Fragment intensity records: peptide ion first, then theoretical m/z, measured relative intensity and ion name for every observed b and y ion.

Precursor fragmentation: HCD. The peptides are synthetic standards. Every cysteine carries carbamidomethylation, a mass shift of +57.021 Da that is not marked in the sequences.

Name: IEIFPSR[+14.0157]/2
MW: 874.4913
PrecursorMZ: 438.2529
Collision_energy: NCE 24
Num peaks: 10
189.135 3 y1
243.134 74 b2
260.648 2 y4++
317.190 2 y5++
356.218 13 b3
373.219 41 y3
503.286 1 b4
520.288 47 y4
633.372 100 y5
762.414 25 y6

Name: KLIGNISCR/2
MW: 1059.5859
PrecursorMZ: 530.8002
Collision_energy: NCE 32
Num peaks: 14
175.119 9 y1
242.186 14 b2
335.150 2 y2
355.270 11 b3
410.211 2 y7++
412.292 1 b4
422.182 14 y3
466.753 1 y8++
535.266 8 y4
639.419 1 b6
649.309 10 y5
706.330 71 y6
819.414 100 y7
932.498 45 y8

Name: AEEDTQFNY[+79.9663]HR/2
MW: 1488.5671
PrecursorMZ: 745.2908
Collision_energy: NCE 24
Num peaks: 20
175.119 16 y1
201.087 29 b2
312.178 18 y2
330.130 6 b3
445.157 14 b4
523.216 40 y7++
546.204 16 b5
555.208 12 y3
580.730 52 y8++
645.251 100 y9++
669.250 47 y4
674.263 15 b6
709.772 18 y10++
816.319 75 y5
821.331 11 b7
944.377 5 y6
1045.425 33 y7
1160.452 20 y8
1289.495 18 y9
1315.463 4 b10

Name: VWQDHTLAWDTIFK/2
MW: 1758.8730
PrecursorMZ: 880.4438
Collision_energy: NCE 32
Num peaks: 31
147.113 25 y1
286.155 30 b2
294.181 78 y2
407.265 11 y3
414.214 5 b3
476.238 1 b8++
508.313 26 y4
529.241 4 b4
569.277 6 b9++
616.327 9 y10++
623.340 13 y5
626.791 8 b10++
666.299 17 b5
673.841 4 y11++
677.315 10 b11++
737.870 9 y12++
767.347 16 b6
809.419 19 y6
830.910 18 y13++
880.431 100 b7
951.468 34 b8
993.540 19 y8
1094.588 24 y9
1137.548 12 b9
1231.647 17 y10
1252.575 17 b10
1346.674 15 y11
1353.622 14 b11
1466.706 6 b12
1474.733 8 y12
1613.775 3 b13

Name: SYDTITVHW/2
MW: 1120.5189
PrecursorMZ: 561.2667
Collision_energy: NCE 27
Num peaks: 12
205.097 7 y1
251.103 38 b2
342.156 46 y2
366.130 19 b3
441.224 8 y3
467.177 13 b4
542.272 35 y4
580.261 1 b5
655.356 20 y5
756.404 32 y6
871.431 100 y7
1034.494 2 y8

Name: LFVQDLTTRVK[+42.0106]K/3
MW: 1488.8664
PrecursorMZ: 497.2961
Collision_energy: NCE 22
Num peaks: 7
261.160 16 b2
360.228 2 b3
444.287 2 y7++
501.801 5 y8++
565.830 20 y9++
615.364 100 y10++
688.898 25 y11++

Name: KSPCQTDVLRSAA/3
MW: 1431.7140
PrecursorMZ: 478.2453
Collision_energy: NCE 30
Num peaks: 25
157.097 1 b3++
161.092 2 y2
216.134 14 b2
237.112 3 b4++
248.124 2 y3
259.158 2 y5++
301.142 5 b5++
308.692 6 y6++
313.187 4 b3
351.666 9 b6++
404.225 28 y4
409.179 5 b7++
473.218 15 b4
517.309 100 y5
593.306 3 b10++
601.276 14 b5
609.301 4 y11++
616.378 57 y6
636.822 4 b11++
672.340 8 b12++
702.324 3 b6
731.405 48 y7
817.351 23 b7
832.452 18 y8
916.419 3 b8

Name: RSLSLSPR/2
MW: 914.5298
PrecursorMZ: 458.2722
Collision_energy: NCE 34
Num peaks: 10
175.119 100 y1
272.172 16 y2
359.204 15 y3
444.257 19 b4
557.341 17 b5
559.320 23 y5
644.373 80 b6
672.404 28 y6
741.425 12 b7
759.436 48 y7

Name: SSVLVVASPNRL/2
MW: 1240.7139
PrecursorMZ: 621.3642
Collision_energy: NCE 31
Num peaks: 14
175.071 3 b2
274.140 39 b3
329.188 3 y6++
387.224 45 b4
428.256 11 y8++
486.292 23 b5
499.299 27 y4
585.361 6 b6
586.331 51 y5
657.368 77 y6
756.436 100 y7
855.505 49 y8
968.589 15 y9
1067.657 2 y10